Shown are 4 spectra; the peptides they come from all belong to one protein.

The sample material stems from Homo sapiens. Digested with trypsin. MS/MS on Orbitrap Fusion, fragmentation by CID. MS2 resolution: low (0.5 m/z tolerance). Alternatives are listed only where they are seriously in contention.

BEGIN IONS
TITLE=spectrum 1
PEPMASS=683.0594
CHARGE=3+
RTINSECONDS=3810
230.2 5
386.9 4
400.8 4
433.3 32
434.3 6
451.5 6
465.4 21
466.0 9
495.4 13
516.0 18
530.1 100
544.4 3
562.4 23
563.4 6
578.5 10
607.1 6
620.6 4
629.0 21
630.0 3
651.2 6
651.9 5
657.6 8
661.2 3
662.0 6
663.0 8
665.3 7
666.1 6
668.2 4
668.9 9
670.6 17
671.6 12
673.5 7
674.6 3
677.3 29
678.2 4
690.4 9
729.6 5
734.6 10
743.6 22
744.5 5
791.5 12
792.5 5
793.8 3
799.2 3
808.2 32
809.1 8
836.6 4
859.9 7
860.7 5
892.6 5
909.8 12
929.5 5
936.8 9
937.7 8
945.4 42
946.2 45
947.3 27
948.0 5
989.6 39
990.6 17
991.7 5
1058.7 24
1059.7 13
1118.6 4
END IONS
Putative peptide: [TMT6plex]-VK[TMT6plex]NEEPTTQEGK[TMT6plex] (very high)
Ion assignments:
400.8 b3 2+
433.3 y2
434.3 y2 M+1
465.4 b4 2+
495.4 y7 2+
530.1 b5 2+
544.4 y3-H2O
562.4 y3
563.4 y3 M+1
578.5 b6 2+
629.0 b7 2+
670.6 b8-H2O 2+
677.3 parent-H2O 3+
690.4 y4
734.6 b9-H2O 2+
743.6 b9 2+
791.5 y5
792.5 y5 M+1
808.2 b10 2+
836.6 b11 2+
892.6 y6
929.5 b4
989.6 y7
990.6 y7 M+1
1058.7 b5
1059.7 b5 M+1
1118.6 y8

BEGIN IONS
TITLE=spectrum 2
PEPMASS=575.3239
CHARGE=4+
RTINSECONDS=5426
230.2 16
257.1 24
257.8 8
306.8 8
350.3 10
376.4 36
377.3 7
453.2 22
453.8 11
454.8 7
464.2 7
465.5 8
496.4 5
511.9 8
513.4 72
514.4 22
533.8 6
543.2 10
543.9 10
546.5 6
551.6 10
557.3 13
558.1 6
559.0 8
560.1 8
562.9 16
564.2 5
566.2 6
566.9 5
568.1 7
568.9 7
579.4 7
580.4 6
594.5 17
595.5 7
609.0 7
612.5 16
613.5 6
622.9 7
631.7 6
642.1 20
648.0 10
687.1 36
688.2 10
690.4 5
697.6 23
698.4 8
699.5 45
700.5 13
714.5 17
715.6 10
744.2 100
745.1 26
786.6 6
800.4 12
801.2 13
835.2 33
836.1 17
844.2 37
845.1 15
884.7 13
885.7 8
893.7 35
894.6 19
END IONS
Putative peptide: [TMT6plex]-SFDLGRPGGAGQNISVHK[TMT6plex] (very high)
Ion assignments:
306.8 y3 2+
350.3 y4 2+
376.4 y1
377.3 y1 M+1
465.5 y12 3+
496.4 y2-NH3
513.4 y2
514.4 y2 M+1
559.0 b9 2+
579.4 b3
594.5 b10 2+ or y3-H2O
612.5 y3
613.5 y3 M+1
622.9 b11 2+
687.1 b12 2+
697.6 y12 2+
699.5 y4
700.5 y4 M+1
744.2 b13 2+
800.4 b14 2+
835.2 b15-H2O 2+
844.2 b15 2+
884.7 b16-H2O 2+
893.7 b16 2+

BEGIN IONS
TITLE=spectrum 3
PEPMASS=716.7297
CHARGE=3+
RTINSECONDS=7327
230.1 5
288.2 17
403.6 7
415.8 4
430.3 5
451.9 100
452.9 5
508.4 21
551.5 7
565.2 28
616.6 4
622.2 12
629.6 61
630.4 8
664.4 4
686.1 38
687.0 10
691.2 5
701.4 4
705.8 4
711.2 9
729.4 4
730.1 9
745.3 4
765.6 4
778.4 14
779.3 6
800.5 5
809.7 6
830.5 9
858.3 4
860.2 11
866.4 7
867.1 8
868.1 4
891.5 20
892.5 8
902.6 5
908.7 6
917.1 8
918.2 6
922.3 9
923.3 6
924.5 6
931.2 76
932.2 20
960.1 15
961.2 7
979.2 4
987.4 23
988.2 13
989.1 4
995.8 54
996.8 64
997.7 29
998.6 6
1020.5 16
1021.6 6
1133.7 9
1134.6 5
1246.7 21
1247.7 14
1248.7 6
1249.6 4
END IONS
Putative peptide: [TMT6plex]-AEK[TMT6plex]DLLELSC[Carbamidomethyl]NELR (very high)
Ion assignments:
288.2 y2
430.3 b2
451.9 b4 2+
508.4 b5 2+
565.2 b6 2+
629.6 b7 2+
686.1 b8 2+
691.2 y5
729.4 b9 2+
778.4 y6
779.3 y6 M+1
800.5 b10-H2O 2+
860.2 y12 2+
866.4 b11 2+
891.5 y7
892.5 y7 M+1
902.6 b4
931.2 b12 2+
987.4 b13 2+
1020.5 y8
1021.6 y8 M+1
1133.7 y9
1134.6 y9 M+1
1246.7 y10
1247.7 y10 M+1

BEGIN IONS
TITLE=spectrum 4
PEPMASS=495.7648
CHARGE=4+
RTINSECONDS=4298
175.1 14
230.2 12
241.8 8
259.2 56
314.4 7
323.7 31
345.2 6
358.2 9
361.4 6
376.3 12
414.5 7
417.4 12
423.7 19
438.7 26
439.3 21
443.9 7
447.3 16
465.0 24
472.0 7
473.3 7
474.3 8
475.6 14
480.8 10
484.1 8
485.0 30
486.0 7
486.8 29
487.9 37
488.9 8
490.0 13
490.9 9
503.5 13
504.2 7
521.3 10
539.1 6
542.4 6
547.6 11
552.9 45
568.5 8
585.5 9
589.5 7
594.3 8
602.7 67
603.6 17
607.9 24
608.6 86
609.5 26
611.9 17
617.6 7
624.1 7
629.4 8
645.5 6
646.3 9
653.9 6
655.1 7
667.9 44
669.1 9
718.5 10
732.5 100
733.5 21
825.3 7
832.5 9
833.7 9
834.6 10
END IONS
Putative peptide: [TMT6plex]-QMK[TMT6plex]EETEEWRR (very high)
Ion assignments:
175.1 y1
259.2 y5 3+ or y3 2+
323.7 y4 2+
358.2 b1
423.7 b3 2+
438.7 y6 2+
503.5 y7 2+
552.9 b5 2+
594.3 b6-H2O 2+
629.4 y4-NH3
646.3 y4
667.9 b7 2+
732.5 b8 2+
825.3 b9 2+

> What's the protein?
Cytospin-B (SPECC1, Q5M775).

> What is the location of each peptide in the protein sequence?
VKNEEPTTQEGK (451-462), AEKDLLELSCNELR (589-602), QMKEETEEWRR (713-723), SFDLGRPGGAGQNISVHK (826-843).

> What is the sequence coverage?
The peptides cover 55 of the 1068 residues, i.e. 5%.